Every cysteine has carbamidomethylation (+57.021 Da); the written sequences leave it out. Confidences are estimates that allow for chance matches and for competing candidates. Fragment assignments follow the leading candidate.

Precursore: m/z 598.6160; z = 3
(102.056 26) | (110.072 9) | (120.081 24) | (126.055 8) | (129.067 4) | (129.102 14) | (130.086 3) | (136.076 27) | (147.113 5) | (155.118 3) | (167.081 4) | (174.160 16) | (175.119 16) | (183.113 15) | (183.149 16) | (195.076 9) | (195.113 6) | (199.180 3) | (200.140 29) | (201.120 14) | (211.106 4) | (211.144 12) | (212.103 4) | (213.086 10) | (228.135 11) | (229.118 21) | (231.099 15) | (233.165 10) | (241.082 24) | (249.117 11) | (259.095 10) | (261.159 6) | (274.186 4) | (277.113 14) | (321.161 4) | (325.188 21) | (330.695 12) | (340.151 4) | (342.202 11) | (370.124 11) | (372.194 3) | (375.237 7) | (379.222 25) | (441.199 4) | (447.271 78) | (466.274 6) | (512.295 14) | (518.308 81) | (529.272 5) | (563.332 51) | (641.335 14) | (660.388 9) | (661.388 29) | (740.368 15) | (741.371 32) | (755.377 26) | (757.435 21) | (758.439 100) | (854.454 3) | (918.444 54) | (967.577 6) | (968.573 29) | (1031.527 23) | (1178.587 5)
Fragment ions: 102.056: a_1+ | 110.072: imm. H | 120.081: imm. F | 136.076: imm. Y | 175.119: y_1+ | 231.099: a_2+ | 241.082: b_2-H2O+ | 259.095: b_2+ | 274.186: y_2+ | 370.124: b_3-H2O+ | 375.237: y_3+ | 512.295: y_4+ | 641.335: y_5+ | 755.377: y_6+ | 918.444: y_7+ | 1031.527: y_8+ | 1178.587: y_9+
Candidates, best first: {"EEEVEFLYNEHTVR": 0.99}
Precursor mass error: -0.3 ppm; Bond coverage: 10 of 13; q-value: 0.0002; Order taken from the database: E3-E5

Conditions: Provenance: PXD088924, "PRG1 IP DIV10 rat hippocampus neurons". The material is from Rattus norvegicus. Recorded for this sample: material: primary hippocampal neurons, immunoprecipitate; time: 10 days in vitro. Proteins were cut into peptides with trypsin. For these measurements the instrument was Q Exactive HF-X. Peaks come from MaxQuant's processed lists, in which most multiply charged fragments are given as 1+.